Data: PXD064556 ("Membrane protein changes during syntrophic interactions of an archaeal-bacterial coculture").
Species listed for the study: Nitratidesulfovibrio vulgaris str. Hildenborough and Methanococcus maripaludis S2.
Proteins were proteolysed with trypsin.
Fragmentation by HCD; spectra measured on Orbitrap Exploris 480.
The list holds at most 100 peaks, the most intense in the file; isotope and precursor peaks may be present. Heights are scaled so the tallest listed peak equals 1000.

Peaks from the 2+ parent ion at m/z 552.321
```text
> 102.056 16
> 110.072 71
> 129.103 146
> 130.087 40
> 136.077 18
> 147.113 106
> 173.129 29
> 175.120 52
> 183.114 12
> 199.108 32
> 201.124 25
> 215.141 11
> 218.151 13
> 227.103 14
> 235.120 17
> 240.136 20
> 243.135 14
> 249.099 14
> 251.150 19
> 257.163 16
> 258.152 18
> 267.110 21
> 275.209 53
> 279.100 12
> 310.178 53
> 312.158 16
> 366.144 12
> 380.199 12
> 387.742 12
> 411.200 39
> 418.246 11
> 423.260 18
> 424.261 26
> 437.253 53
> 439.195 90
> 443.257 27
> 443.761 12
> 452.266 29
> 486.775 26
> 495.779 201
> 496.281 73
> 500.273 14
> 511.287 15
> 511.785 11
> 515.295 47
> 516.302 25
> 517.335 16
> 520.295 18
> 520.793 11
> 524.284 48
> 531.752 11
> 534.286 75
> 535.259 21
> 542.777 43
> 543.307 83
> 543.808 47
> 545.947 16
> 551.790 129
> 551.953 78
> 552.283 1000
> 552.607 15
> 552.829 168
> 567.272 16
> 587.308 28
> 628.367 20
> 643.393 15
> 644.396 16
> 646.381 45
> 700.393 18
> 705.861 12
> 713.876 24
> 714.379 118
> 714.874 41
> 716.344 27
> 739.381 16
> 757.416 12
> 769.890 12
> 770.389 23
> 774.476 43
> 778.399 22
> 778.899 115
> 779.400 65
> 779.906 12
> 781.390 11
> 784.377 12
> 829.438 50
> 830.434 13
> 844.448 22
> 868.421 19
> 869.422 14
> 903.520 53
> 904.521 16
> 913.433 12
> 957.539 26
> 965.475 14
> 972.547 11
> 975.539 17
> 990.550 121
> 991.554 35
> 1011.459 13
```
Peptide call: ISEKELEKK (confidence 0.99)
Elemental formula: C48H86N12O17
Share of listed intensity explained: 29%
Source protein: Replication protein A (rpa, Q6LYF9)
Species: Methanococcus maripaludis
Stretches of unproven order: none
Peak annotations:
| m/z | ion |
|---|---|
| 495.78 | y8^2 |
| 129.10 | y1-H2O |
| 990.55 | y8 |
| 147.11 | y1 |
| 496.28 | y8^2 iso1 |
| 903.52 | y7 |
| 275.21 | y2 |
| 829.44 | b7 |
| 646.38 | y5 |
| 774.48 | y6 |
| 130.09 | y1-NH3 |
| 991.55 | y8 iso1 |
| 452.27 | y7^2 |
| 173.13 | a2 |
| 587.31 | b5 |
| 443.26 | y7-H2O^2 |
| 486.78 | y8-H2O^2 |
| 957.54 | b8 |
| 201.12 | b2 |
| 628.37 | y5-H2O |
| 700.39 | b6 |
| 102.06 | E immonium |
| 517.34 | y4 |
| 904.52 | y7 iso1 |
| 312.16 | b3-H2O |
| 500.27 | EKEL internal |
| 830.43 | b7 iso1 |
| 387.74 | y6^2 |
| 183.11 | b2-H2O |
| 443.76 | y7-H2O^2 iso1 |
| 972.55 | y8-H2O |